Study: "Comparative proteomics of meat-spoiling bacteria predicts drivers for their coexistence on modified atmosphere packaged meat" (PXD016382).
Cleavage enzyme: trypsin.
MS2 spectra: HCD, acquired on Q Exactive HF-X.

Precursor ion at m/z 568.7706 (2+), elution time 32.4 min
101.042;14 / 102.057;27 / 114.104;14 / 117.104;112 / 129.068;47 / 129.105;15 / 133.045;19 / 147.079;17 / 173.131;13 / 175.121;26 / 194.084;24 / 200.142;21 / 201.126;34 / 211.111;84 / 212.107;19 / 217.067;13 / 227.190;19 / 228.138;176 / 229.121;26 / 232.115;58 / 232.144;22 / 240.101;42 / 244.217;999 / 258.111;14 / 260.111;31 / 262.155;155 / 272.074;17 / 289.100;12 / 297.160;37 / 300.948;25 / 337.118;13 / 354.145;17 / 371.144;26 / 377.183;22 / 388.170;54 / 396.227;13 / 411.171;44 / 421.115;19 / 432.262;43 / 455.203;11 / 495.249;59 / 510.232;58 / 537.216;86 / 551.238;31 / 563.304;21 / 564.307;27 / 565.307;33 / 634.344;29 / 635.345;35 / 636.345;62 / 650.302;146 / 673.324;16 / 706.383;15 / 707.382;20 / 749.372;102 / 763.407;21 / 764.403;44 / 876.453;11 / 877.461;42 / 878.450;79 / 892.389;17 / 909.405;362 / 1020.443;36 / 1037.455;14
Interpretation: VQC[+57.0215]VLC[+57.0215]DSR
Est. probability: 99%
PTMs: carbamidomethylation on C3 and carbamidomethylation on C6 | Calculated mass: 1135.5114 Da | Bonds covered: 8 of 8 | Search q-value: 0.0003 | Organism: Brochothrix thermosphacta | Neutral mass: 1135.527 Da
Peak annotations: {"y1": 175.121, "y2": 262.155, "y3": 377.183, "y4": 537.216, "y5": 650.302, "y6": 749.372, "y7": 909.405, "y7^2": 455.203, "y8": 1037.455, "b2": 228.138, "b3": 388.170, "y8-NH3": 1020.443, "y8-H2O^2": 510.232, "b2-NH3": 211.111, "b3-NH3": 371.144, "a2": 200.142, "C(cam) immonium": 133.045}
Probable second peptide in the scan: EQNGAAMSLGR/2 at m/z 567.28, with y2 232.144, b2 258.111, y4 432.262, y5 563.304, y6 634.344, y9 876.453